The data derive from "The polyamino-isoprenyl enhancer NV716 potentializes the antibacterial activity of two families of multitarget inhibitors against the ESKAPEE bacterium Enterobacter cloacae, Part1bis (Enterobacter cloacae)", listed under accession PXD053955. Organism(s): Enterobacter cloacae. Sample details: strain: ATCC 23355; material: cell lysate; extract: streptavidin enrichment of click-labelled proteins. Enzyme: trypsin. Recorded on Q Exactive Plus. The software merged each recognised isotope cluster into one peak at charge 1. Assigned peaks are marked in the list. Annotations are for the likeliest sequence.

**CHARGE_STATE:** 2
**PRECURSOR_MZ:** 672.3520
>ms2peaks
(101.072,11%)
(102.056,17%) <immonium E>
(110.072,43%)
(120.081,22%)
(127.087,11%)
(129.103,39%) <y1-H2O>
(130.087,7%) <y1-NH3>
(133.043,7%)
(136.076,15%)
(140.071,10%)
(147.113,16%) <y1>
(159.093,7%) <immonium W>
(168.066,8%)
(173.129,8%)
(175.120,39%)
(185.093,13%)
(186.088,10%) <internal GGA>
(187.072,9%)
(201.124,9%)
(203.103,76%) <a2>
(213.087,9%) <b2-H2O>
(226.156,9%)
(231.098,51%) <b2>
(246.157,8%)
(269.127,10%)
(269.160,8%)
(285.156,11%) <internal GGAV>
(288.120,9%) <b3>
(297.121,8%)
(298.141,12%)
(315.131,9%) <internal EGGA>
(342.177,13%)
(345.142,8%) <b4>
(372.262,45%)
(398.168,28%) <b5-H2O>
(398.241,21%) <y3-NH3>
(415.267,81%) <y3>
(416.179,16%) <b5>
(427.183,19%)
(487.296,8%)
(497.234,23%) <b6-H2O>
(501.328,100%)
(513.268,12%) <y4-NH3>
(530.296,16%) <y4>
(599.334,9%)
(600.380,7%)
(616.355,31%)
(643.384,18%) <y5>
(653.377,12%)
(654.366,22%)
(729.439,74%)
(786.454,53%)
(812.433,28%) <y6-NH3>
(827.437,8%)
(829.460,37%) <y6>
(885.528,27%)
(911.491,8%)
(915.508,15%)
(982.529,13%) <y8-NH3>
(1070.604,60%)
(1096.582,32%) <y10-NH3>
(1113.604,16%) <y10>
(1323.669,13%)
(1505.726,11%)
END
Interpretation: TEGGAVWLDPK(carb)K (0.90)
Modified residues: carbamylation on K11
Precursor mass error: +1.0 ppm
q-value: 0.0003
Protein: Tyrosine--tRNA ligase (tyrS, A0AB37VG51)
Neutral mass: 1342.689 Da
Order not shown by the fragments: T1-E2, P10-K11